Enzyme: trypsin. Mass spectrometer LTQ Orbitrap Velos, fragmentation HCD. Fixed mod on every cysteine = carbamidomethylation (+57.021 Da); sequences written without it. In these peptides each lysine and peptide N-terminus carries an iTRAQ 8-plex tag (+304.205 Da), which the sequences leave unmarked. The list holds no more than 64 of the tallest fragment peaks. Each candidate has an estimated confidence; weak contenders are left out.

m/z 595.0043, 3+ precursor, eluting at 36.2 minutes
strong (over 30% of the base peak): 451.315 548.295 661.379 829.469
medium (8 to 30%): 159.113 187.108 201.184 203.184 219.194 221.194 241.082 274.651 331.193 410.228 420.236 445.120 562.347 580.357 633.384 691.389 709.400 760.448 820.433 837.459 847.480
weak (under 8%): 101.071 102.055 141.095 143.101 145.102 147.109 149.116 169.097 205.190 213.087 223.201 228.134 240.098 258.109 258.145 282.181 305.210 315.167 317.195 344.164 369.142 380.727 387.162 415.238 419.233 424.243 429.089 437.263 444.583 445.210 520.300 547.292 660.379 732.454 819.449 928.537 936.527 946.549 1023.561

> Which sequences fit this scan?
DQIVSVQEEK [99%]

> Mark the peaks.
* 548.30 = b2+
* 661.38 = b3+
* 829.47 = b5-H2O+
* 451.32 = y1+
* 420.24 = b1+
* 580.36 = y2+
* 709.40 = y3+
* 760.45 = b4+
* 847.48 = b5+
* 633.38 = a3+
* 820.43 = y4-NH3+
* 410.23 = y4-H2O++
* 159.11 = int. VS-CO
* 837.46 = y4+
* 187.11 = int. VS
* 562.35 = y2-H2O+
* 691.39 = y3-H2O+
* 258.11 = int. QE
* 928.54 = b6-H2O+
* 101.07 = immonium Q
* 305.21 = cleaved tag
* 520.30 = a2+
* 1023.56 = y6+
* 819.45 = y4-H2O+
* 228.13 = int. VQ
* 169.10 = int. VS-H2O
* 102.06 = immonium E
* 240.10 = int. QE-H2O
* 946.55 = b6+
* 315.17 = int. SVQ
* 732.45 = a4+
* 936.53 = y5+
* 419.23 = y4++

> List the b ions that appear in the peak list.
b1, b2, b3, b4, b5 and b6.

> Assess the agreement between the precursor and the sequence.
Compared with the calculated m/z (595.0068), the error amounts to -4.1 ppm.

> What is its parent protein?
Shootin-1 (Shtn1, A0MZ67, Rattus norvegicus), residues 149 to 158.

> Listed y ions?
y1, y2, y3, y4, y5 and y6.